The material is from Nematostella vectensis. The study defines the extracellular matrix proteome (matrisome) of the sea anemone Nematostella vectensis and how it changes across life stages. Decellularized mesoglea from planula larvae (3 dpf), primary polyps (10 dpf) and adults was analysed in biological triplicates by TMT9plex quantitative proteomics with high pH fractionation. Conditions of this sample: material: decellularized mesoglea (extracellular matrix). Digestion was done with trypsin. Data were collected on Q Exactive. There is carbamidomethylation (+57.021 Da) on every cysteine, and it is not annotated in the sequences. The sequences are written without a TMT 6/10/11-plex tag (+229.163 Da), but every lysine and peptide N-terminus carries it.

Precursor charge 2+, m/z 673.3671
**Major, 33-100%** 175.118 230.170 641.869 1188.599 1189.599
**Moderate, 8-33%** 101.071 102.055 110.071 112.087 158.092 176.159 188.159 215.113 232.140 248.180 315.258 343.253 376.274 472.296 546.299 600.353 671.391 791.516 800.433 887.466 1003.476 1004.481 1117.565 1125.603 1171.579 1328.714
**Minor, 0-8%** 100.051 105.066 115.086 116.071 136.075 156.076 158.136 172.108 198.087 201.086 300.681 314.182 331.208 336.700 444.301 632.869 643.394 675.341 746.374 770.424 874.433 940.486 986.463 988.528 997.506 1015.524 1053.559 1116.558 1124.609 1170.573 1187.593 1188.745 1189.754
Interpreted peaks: 175.12: y1 +R, 232.14: y2 +G, 331.21: y3 +V, 546.30: y5 +SQ, 675.34: y6 +E, 746.37: y7 +A, 874.43: y8 +Q, 1003.48: y9 +E, 343.25: b1 +L, 472.30: b2 +E, 600.35: b3 +Q, 671.39: b4 +A, 800.43: b5 +E, 887.47: b6 +S, 1015.52: b7 +Q, 158.09: y1-NH3, 215.11: y2-NH3, 314.18: y3-NH3, 997.51: b7-H2O, 315.26: a1, 444.30: a2, 643.39: a4, 101.07: immonium Q, 102.06: immonium E, 112.09: immonium R-NH3, 230.17: tag ion
Ranked matches:
  LEQAESQVGR - 99%
PTMs: only the fixed ones | Formula: C53[13C]4H97N16[15N]O20 | Precursor error: -0.3 ppm | Intensity explained: 43% | Backbone bonds with an ion: 9 of 9 | Observed mass: 1344.720 Da | Residues whose order the peaks leave open: none